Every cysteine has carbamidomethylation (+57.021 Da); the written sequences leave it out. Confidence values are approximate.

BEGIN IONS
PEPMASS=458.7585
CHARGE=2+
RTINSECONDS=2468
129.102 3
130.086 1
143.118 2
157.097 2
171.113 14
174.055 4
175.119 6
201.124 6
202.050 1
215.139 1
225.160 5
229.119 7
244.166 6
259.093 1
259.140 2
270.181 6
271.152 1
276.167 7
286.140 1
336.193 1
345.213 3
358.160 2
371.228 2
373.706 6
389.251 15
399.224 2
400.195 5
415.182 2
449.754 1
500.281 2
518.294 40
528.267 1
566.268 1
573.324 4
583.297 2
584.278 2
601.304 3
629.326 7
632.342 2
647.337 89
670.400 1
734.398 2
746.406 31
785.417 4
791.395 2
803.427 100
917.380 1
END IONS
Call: LGVEEITR (prob. 99%)
Molecular formula: C39H69N11O14
Monoisotopic mass: 915.5025 Da
Precursor mass error: -0.1 ppm
Matched intensity: 88%
Bond coverage: 7 of 7
Protein: DNA-directed RNA polymerase subunit beta (rpoB, Q3ZX01)
Position in protein: 773-780
Order not shown by the fragments: none
Peak labels: {"803.427": "y7+", "647.337": "y5+", "518.294": "y4+", "746.406": "y6+", "389.251": "y3+", "171.113": "b2+", "629.326": "y5-H2O+", "276.167": "y2+", "229.119": "internal VE", "201.124": "internal VE-CO", "175.119": "y1+", "270.181": "b3+", "373.706": "y6++", "785.417": "y7-H2O+", "129.102": "internal GV-CO", "399.224": "b4+", "143.118": "a2+", "500.281": "y4-H2O+", "371.228": "a4+", "157.097": "internal GV", "259.140": "y2-NH3+", "358.160": "internal VEE", "415.182": "internal GVEE", "449.754": "parent-H2O++", "286.140": "internal GVE", "215.139": "internal IT", "259.093": "internal EE", "528.267": "b5+"}

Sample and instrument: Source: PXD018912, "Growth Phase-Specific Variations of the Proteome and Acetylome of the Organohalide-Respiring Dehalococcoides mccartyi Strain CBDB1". Sample source (organism): Dehalococcoides mccartyi CBDB1. Conditions of this sample: strain: CBDB1; material: cells; medium: carbonate-buffered synthetic medium with acetate, hydrogen and 1,2,3-trichlorobenzene. Digestion was done with trypsin.